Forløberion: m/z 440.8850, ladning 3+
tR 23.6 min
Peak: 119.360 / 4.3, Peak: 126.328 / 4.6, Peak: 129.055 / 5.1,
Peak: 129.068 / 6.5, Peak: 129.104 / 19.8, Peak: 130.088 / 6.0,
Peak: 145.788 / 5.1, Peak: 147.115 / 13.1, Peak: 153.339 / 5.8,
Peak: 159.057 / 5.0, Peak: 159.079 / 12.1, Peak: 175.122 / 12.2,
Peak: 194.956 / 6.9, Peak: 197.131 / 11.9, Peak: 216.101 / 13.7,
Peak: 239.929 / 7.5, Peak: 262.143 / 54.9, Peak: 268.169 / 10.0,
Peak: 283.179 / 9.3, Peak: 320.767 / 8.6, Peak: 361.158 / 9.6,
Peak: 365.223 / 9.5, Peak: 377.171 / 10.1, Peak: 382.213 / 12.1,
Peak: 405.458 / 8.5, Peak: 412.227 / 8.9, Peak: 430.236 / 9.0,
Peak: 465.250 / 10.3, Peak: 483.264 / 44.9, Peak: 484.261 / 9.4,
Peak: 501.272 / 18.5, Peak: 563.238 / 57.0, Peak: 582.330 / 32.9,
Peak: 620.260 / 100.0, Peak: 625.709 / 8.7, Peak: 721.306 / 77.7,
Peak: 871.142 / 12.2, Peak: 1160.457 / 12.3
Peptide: TNTLAVTGGEDDK
Estimated probability: 0.99
Mods: none; Formula: C53H89N15O24; Calculated mass: 1319.6205 Da; Cleavages seen: 9 of 12; Residues the ladder does not order: T1-N2, T3-L4, G9-E10
Peak assignments:
ion	m/z
y1	147.115
y2	262.143
y3	377.171
y5	563.238
y6	620.260
y7	721.306
y7 2+	361.158
b2	216.101
b4	430.236
b5	501.272
y1-H2O	129.104
y1-NH3	130.088
b4-H2O	412.227
b5-H2O	483.264
b6-H2O	582.330
int(TG)	159.079

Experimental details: The sample under study is from Homo sapiens. Digestion was done with trypsin. Fragment ions were generated by HCD.